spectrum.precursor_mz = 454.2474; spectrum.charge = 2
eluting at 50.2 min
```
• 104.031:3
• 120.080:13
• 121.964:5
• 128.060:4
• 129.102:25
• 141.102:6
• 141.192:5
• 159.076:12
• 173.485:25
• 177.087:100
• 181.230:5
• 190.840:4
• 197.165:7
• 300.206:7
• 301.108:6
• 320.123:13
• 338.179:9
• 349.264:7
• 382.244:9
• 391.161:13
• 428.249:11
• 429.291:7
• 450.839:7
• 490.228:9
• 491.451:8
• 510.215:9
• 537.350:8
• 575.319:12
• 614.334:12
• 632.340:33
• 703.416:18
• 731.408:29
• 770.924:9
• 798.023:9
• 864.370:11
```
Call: KLADFGVSA
Conf.: very strong
Modified residues: none; Chemical formula: C41H66N10O13; Calculated monoisotopic mass: 906.4811 Da; Precursor mass error: -0.9 ppm; Share of listed intensity explained: 57%; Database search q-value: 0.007; Order not fixed by the main ion series: K1-D4, S8-A9
Annotation: 177.087 (y2 +SA), 428.249 (b4), 575.319 (b5 +F), 632.340 (b6 +G), 731.408 (b7 +V), 159.076 (y2-H2O), 614.334 (b6-H2O), 703.416 (a7), 320.123 (int(DFG)), 391.161 (int(ADFG)), 120.080 (immonium F)

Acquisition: This sample is of Homo sapiens origin. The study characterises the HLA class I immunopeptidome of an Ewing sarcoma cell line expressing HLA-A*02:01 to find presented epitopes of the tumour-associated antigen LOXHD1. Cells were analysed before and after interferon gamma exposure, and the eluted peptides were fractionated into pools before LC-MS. The sample: run type: fraction series; strain: SK-N-MC expressing HLA-A*02:01; material: cells; health: Ewing sarcoma; treatment: untreated; extract: HLA class I peptides (bb7.2 immunoprecipitation); fraction: 7. These peptides were analyzed without prior protease digestion. The peptides were measured on Orbitrap Fusion.